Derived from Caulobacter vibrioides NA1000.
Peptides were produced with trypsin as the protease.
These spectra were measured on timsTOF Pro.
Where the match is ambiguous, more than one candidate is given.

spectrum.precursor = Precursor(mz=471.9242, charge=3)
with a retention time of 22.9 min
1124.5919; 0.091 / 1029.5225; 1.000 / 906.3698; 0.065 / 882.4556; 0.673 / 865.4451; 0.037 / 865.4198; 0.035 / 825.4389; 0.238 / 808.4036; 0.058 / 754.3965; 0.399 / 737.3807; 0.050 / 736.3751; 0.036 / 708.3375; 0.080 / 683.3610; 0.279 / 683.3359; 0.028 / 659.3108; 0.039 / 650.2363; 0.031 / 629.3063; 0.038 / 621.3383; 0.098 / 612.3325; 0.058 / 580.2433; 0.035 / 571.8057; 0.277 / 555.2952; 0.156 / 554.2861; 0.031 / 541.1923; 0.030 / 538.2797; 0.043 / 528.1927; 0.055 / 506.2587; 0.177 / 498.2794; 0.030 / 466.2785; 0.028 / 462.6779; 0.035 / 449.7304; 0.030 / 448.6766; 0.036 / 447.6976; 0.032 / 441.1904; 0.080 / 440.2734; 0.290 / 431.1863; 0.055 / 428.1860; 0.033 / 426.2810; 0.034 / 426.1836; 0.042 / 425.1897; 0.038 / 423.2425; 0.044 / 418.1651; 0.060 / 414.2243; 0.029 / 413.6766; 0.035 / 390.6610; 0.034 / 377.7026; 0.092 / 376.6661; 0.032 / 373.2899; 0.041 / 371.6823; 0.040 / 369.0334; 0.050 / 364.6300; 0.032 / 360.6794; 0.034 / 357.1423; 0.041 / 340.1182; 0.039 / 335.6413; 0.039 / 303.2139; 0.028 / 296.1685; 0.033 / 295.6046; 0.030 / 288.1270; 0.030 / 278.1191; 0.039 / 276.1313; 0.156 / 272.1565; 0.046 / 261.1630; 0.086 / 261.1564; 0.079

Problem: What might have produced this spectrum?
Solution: TAVLFGAAQDHKR
Match confidence: high, 99%

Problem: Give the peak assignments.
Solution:
1029.5225  y9
882.4556  y8
754.3965  y6
440.2734  y3
683.3610  y5
571.8057  y10 2+
825.4389  y7
506.2587  y9-H2O 2+
555.2952  y4
621.3383  y11 2+
377.7026  y6 2+
1124.5919  y10-H2O
612.3325  y11-H2O 2+
808.4036  y7-NH3
737.3807  y6-NH3
272.1565  b3
423.2425  y3-NH3
538.2797  y4-NH3
736.3751  y6-H2O
865.4198  y8-NH3
303.2139  y2

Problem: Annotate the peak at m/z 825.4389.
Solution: The annotation at m/z 825.4389 is y7, which stands for the last 7 residues (AAQDHKR), charge 1+.